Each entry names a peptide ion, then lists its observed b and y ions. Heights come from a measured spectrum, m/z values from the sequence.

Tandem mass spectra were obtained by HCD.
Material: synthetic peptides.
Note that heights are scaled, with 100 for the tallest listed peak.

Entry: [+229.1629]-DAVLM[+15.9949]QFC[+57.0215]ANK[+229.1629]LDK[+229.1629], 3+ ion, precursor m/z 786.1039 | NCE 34
1. 345.197 → 40 b1
2. 376.276 → 100 y1
3. 416.234 → 35 b2
4. 481.326 → 8 y4 2+
5. 491.303 → 18 y2
6. 515.303 → 59 b3
7. 538.347 → 13 y5 2+
8. 573.866 → 12 y6 2+
9. 604.387 → 20 y3
10. 628.387 → 31 b4
11. 653.881 → 15 y7 2+
12. 727.416 → 20 y8 2+
13. 775.422 → 11 b5
14. 791.445 → 14 y9 2+
15. 864.963 → 4 y10 2+
16. 876.963 → 3 b11 2+
17. 903.481 → 5 b6
18. 921.505 → 5 y11 2+
19. 933.505 → 3 b12 2+
20. 961.645 → 4 y4
21. 991.018 → 10 b13 2+
22. 1006.557 → 6 y13 2+
23. 1075.688 → 3 y5
24. 1146.725 → 3 y6
25. 1306.755 → 4 y7
26. 1453.824 → 3 y8

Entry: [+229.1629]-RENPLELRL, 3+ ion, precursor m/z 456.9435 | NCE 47
1. 132.102 → 6 y1
2. 193.639 → 35 b1 2+
3. 258.161 → 19 b2 2+
4. 288.203 → 100 y2
5. 315.182 → 67 b3 2+
6. 363.708 → 59 b4 2+
7. 386.271 → 9 b1
8. 401.287 → 38 y3
9. 420.250 → 33 b5 2+
10. 484.772 → 29 b6 2+
11. 515.314 → 13 b2
12. 530.330 → 51 y4
13. 541.314 → 5 b7 2+
14. 629.357 → 9 b3
15. 643.414 → 14 y5
16. 726.410 → 2 b4
17. 740.466 → 8 y6
18. 839.494 → 2 b5
19. 854.509 → 1 y7
20. 968.536 → 3 b6
21. 983.552 → 1 y8

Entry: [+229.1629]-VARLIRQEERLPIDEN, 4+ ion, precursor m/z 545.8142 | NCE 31
1. 133.061 → 67 y1
2. 278.692 → 17 b3 2+
3. 399.254 → 17 b8 3+
4. 494.302 → 17 b10 3+
5. 640.384 → 100 b14 3+
6. 683.399 → 67 b15 3+

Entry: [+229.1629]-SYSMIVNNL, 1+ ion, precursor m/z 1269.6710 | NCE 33
1. 317.202 → 13 b1
2. 480.266 → 17 b2
3. 567.298 → 40 b3
4. 698.338 → 100 b4
5. 811.422 → 90 b5
6. 910.491 → 44 b6
7. 1024.533 → 17 b7
8. 1138.576 → 9 b8

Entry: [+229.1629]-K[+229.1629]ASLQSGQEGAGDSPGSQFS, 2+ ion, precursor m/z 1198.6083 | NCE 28
1. 253.118 → 1 y2
2. 381.177 → 4 y3
3. 468.209 → 2 y4
4. 587.428 → 13 b1
5. 622.283 → 100 y6
6. 658.465 → 8 b2
7. 709.315 → 50 y7
8. 722.912 → 2 b10 2+
9. 745.497 → 4 b3
10. 758.430 → 8 b11 2+
11. 786.941 → 5 b12 2+
12. 824.342 → 1 y8
13. 844.454 → 70 b13 2+
14. 858.581 → 10 b4
15. 881.364 → 9 y9
16. 887.970 → 28 b14 2+
17. 936.497 → 3 b15 2+
18. 952.401 → 4 y10
19. 965.008 → 14 b16 2+
20. 986.640 → 18 b5
21. 1008.524 → 21 b17 2+
22. 1009.422 → 15 y11
23. 1072.553 → 56 b18 2+
24. 1073.672 → 9 b6
25. 1130.693 → 4 b7
26. 1138.465 → 4 y12
27. 1146.087 → 58 b19 2+
28. 1258.752 → 12 b8
29. 1266.523 → 1 y13
30. 1323.545 → 3 y14
31. 1387.795 → 16 b9
32. 1410.577 → 2 y15
33. 1444.816 → 4 b10
34. 1515.853 → 10 b11
35. 1572.875 → 2 b12
36. 1687.901 → 13 b13
37. 1774.934 → 10 b14

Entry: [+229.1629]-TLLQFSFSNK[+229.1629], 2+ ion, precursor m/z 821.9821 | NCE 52
1. 331.218 → 100 b1
2. 376.276 → 9 y1
3. 444.302 → 48 b2
4. 490.319 → 4 y2
5. 557.386 → 16 b3
6. 577.351 → 3 y3
7. 685.445 → 7 b4

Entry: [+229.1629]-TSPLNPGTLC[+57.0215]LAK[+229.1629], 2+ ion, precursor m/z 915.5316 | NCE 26
1. 331.218 → 26 b1
2. 376.276 → 41 y1
3. 418.250 → 58 b2
4. 447.313 → 20 y2
5. 544.820 → 8 y8 2+
6. 560.397 → 9 y3
7. 601.842 → 3 y9 2+
8. 628.387 → 25 b4
9. 706.910 → 15 y11 2+
10. 720.428 → 20 y4
11. 742.430 → 100 b5
12. 750.426 → 12 y12 2+
13. 833.512 → 13 y5
14. 991.581 → 7 y7
15. 997.552 → 8 b8
16. 1088.634 → 89 y8
17. 1110.636 → 8 b9
18. 1202.677 → 18 y9
19. 1270.666 → 6 b10
20. 1315.760 → 2 y10
21. 1383.750 → 6 b11
22. 1412.813 → 29 y11
23. 1454.787 → 14 b12
24. 1499.845 → 11 y12